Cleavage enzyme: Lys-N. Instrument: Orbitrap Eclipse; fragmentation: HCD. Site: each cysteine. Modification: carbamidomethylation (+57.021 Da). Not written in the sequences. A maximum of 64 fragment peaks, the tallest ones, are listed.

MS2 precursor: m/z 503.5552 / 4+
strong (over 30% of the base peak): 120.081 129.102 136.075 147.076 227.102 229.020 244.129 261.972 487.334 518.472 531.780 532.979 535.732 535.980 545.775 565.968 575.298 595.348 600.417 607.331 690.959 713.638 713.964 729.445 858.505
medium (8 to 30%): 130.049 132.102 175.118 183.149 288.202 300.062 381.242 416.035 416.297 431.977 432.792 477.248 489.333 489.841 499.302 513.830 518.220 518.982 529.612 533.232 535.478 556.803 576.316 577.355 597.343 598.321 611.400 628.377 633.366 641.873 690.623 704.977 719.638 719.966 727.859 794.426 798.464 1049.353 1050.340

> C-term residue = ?
The residue is arginine (R).

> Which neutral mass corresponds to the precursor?
Applying (m/z − 1.00728) × 4 yields 2010.192 Da.

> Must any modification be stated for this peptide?
No, none.

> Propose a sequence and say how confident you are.
KVATGRVLSLQEEIAKLR
Confidence: 0.99
Alternatives: none found

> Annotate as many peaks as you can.
175.12 y1; 288.20 y2; 416.30 y3; 487.33 y4; 600.42 y5; 858.51 y7; 518.98 y13^3+; 595.35 y16^3+; 628.38 y17^3+; 577.36 b11^2+; 641.87 b12^2+; 798.46 b15^2+; 633.37 b12-17^2+; 499.30 precursor-17^4+